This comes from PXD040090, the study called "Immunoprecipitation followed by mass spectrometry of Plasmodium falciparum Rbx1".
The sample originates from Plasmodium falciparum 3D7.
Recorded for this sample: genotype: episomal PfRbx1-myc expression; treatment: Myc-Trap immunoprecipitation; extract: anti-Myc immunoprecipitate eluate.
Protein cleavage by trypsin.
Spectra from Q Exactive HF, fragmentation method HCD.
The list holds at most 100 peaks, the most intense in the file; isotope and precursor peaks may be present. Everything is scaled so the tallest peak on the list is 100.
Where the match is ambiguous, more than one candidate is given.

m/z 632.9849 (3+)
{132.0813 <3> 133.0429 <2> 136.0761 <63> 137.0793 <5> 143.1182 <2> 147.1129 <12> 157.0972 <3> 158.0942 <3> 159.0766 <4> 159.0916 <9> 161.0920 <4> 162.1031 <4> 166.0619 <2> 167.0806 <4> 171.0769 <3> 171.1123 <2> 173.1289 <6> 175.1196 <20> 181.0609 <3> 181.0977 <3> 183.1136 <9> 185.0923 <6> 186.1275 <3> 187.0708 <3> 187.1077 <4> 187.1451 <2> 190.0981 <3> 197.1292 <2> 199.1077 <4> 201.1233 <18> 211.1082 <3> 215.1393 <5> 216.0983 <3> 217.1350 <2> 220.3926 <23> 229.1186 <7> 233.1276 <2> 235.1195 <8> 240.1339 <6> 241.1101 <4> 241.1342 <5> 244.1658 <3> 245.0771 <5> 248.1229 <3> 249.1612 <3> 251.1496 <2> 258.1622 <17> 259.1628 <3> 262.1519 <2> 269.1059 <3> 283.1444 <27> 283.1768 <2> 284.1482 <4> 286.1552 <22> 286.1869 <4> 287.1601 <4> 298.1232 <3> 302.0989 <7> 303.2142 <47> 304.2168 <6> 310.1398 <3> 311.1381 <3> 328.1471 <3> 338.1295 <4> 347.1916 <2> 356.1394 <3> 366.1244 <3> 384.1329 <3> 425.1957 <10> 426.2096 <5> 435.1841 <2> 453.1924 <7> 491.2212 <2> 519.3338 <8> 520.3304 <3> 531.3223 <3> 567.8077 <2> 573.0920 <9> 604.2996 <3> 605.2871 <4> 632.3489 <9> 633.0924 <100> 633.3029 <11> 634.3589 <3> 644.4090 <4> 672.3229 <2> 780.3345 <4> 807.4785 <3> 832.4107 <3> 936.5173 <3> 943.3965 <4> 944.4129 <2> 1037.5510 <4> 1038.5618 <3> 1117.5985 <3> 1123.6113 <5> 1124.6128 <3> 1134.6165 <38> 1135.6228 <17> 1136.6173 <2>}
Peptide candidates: {"FYPSMHPTEYIIDKR": 0.99}
Formula: C88H129N21O24S; Theoretical neutral mass: 1895.9240 Da; Mass error: +4.7 ppm; Bond coverage: 9 of 14; Protein: Apoptosis-inducing factor, putative (PF3D7_0720400, Q8IBP8); Residues: 426-440; Protein's organism: Plasmodium falciparum; Observed mass: 1895.933 Da; Order taken from the database: F1-Y2, P3-H6, I12-D13
Assigned peaks: 136.08 = imm. Y | 137.08 = imm. Y M+1 | 158.09 = y1-NH3 | 175.12 = y1 | 283.14 = a2 | 284.15 = a2 M+1 | 286.19 = y2-NH3 | 303.21 = y2 | 304.22 = y2 M+1 | 311.14 = b2 | 338.13 = int(SMH-H2O) | 356.14 = int(SMH) | 453.19 = int(PSMH) | 531.32 = y4 | 567.81 = y9++ | 604.30 = int(PTEYI) | 644.41 = y5 | 807.48 = y6 | 936.52 = y7 | 943.40 = b8-H2O | 1037.55 = y8 | 1038.56 = y8 M+1 | 1117.60 = y9-NH3 | 1134.62 = y9 | 1135.62 = y9 M+1 | 1136.62 = y9 M+2